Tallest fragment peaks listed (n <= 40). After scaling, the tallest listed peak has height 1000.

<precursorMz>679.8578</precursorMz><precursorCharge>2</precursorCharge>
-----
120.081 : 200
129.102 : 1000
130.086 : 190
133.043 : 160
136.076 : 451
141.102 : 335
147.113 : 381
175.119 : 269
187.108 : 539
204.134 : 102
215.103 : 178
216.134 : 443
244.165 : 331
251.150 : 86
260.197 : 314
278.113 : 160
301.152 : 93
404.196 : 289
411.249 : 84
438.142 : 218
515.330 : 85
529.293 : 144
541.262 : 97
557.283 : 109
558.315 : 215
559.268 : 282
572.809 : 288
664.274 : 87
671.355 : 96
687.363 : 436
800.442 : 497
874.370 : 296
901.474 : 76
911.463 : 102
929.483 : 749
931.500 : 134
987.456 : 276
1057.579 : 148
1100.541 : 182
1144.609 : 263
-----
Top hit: DVSKEIEFHVR - very high
Modified residues: none | Formula: C60H95N17O19 | Theoretical neutral mass: 1357.6990 Da | Error: +1.5 ppm | Protein's organism: Dicentrarchus labrax | Measured neutral mass: 1357.701 Da | Termini: one end was not made by the enzyme | Residues whose order the peaks leave open: D1-V2, H9-V10
Fragment ions:
  929.483 y7
  187.108 a2
  800.442 y6
  216.134 int(SK)
  687.363 y5
  572.809 y9++
  559.268 b5
  175.119 y1
  1144.609 y9
  558.315 y4
  120.081 Imm-F
  215.103 b2
  1057.579 y8
  529.293 y8++
  541.262 b5-H2O
  411.249 y3

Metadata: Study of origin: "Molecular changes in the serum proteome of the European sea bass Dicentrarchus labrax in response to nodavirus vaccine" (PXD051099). Sample source (organism): Dicentrarchus labrax. Recorded for this sample: material: blood serum. The protease used was trypsin. Instrument for these spectra: Orbitrap Exploris 480.